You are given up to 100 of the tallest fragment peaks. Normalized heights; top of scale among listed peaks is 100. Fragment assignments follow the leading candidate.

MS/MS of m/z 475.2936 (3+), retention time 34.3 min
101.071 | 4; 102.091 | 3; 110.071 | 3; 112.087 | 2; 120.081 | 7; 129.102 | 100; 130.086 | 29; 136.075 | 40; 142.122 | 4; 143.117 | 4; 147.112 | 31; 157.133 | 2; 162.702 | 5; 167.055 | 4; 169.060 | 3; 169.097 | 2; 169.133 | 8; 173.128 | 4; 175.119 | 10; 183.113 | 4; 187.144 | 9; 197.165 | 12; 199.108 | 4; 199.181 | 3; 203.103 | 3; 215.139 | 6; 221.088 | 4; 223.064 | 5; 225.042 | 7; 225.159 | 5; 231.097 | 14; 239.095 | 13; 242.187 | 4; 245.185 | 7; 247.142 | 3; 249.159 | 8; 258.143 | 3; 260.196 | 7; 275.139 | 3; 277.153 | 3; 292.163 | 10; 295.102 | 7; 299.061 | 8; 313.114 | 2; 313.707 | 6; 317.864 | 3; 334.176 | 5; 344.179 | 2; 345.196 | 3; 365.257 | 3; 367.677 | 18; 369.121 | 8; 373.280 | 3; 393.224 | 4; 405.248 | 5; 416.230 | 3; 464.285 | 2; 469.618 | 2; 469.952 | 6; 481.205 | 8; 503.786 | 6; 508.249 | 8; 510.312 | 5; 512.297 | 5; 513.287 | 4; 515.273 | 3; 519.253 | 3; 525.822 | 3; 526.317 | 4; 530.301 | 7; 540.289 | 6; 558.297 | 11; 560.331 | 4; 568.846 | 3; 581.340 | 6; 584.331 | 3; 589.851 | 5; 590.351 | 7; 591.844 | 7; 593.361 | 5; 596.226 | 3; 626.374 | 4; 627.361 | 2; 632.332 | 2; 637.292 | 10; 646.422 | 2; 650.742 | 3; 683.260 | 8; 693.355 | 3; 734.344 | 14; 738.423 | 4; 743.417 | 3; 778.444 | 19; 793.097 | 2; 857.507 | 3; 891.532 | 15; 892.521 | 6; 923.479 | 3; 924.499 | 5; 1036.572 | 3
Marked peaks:
  147.112 y1
  260.196 y2
  373.280 y3
  187.144 y3(2+)
  593.361 y5
  778.444 y7
  891.532 y8
  510.312 y9(2+)
  591.844 y10(2+)
  242.187 b2
  405.248 b3
  646.422 b5
  129.102 y1-18
  130.086 y1-17
  225.159 b2-17
  469.618 precursor-17(3+)
  334.176 internal-GYL
  101.071 Q immonium
  136.075 Y immonium
Top hit: KIYKIGQGYLIK, probability 99%
Modified residues: none
Molecular formula: C69H114N16O16
Calculated monoisotopic mass: 1422.8599 Da
Bonds covered: 8 of 11
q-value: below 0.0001
From protein: Large ribosomal subunit protein uL3 (RPL3, P39023)
Residues: 283-294

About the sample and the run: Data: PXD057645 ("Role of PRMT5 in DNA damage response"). Source species: Homo sapiens. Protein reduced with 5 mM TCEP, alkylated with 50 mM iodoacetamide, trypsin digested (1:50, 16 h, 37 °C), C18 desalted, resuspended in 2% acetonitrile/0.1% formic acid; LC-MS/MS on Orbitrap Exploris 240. Cleaved with trypsin. The mass spectrometer used was Orbitrap Exploris 240, with HCD as the fragmentation method.